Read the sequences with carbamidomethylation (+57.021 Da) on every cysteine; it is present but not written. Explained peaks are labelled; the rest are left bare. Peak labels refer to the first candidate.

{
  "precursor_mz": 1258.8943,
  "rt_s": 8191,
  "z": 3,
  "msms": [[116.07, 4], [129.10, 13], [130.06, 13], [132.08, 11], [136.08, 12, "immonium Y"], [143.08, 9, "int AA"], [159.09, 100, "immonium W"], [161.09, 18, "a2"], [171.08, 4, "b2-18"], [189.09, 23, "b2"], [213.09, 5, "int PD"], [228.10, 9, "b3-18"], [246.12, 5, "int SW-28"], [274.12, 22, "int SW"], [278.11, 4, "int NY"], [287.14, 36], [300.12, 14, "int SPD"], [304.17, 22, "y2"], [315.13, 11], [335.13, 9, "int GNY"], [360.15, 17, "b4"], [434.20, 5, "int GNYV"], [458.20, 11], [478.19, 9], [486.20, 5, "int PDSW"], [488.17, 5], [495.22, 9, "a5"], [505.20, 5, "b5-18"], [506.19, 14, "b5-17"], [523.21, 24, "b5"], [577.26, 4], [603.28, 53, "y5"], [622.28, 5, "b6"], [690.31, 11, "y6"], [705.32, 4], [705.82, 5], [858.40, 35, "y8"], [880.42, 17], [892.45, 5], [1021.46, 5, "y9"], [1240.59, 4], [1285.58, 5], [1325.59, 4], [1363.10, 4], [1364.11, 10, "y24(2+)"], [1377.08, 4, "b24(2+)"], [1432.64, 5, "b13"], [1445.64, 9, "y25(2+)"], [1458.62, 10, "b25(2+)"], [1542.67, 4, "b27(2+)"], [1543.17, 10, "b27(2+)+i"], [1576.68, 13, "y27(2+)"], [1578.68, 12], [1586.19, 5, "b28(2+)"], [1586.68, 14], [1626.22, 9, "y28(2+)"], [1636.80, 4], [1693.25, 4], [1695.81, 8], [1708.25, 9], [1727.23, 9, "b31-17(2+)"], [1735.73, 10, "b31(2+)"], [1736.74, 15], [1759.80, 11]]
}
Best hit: STGNYVDFYSAARPYSELNYETSHYPASPDSWV via the M+1 peak - 0.90
Modified residues: none
Elemental formula: C171H233N41O57
Intensity explained: 69%
From protein: Catenin delta-2 (CTNND2, Q9UQB3)
Location: 1193-1225
Taxon: Homo sapiens
Neutral mass: 3773.661 Da (M+1 peak)
Order not shown by the fragments: S1-T2, G3-N4, D7-F8, S10-R13, P14-H24, P26-A27, P29-S31, W32-V33

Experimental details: Sampled organism(s): Homo sapiens. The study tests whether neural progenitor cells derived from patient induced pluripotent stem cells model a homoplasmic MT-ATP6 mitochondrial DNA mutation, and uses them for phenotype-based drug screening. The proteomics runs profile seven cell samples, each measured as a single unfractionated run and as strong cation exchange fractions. Sample details: method: strong cation exchange fractionation; extract: strong cation exchange peptide fraction; fraction: SCX fraction X. Note that fragmentation was by HCD.